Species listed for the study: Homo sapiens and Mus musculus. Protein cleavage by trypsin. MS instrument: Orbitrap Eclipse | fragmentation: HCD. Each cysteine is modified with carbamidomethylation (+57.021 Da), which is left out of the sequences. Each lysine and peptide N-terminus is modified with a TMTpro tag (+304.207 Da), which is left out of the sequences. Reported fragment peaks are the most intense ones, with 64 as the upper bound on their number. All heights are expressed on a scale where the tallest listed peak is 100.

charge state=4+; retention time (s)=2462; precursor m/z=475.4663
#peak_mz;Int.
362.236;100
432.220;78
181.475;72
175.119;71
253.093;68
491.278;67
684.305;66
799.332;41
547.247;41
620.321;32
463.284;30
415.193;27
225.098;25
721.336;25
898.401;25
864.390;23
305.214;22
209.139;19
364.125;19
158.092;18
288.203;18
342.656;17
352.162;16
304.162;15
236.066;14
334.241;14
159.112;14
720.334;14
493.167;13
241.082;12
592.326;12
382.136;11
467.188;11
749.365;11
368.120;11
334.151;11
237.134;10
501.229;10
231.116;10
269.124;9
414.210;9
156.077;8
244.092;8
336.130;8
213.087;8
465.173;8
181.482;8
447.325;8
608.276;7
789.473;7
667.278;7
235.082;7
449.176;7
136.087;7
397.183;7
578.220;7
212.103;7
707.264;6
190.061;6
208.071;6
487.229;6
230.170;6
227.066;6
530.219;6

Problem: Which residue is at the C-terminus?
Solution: R, that is, arginine.

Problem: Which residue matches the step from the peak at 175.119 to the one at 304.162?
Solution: Measured gap 129.043 versus residue mass 129.043: a match to glutamate (E).

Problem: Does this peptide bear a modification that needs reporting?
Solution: Negative.

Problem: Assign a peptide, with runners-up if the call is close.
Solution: {"GEEEDHVDHDQER": "99%"}

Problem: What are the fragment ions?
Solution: y1-17 at 158.092 | y1 at 175.119 | HV-28 internal at 209.139 | DH-28 internal at 225.098 | HV internal at 237.134 | DQ internal at 244.092 | DH internal at 253.093 | y2 at 304.162 | tag ion at 305.214 | a1 at 334.241 | y5^2 at 342.656 | DHV internal at 352.162 | b1 at 362.236 | EDH-18 internal at 364.125 | DHD internal at 368.120 | EDH internal at 382.136 | y3-18 at 414.210 | y3-17 at 415.193 | y3 at 432.220 | a2 at 463.284 | DHVD internal at 467.188 | b2 at 491.278 | b6^2 at 501.229 | y4-17 at 530.219 | y4 at 547.247 | a3 at 592.326 | b8^2 at 608.276 | b3 at 620.321 | y5-17 at 667.278 | y5 at 684.305 | b4 at 749.365 | y6 at 799.332 | b5 at 864.390 | y7 at 898.401

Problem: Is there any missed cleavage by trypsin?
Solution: Count: 0.

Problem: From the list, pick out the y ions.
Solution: y1, y2, y3, y4, y5, y6 and y7.

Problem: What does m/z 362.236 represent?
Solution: The ion observed at m/z 362.236 is b1. It represents the first residue (G), charge 1+.

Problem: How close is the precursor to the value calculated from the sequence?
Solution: Calc. m/z 475.4664, error -0.1 ppm.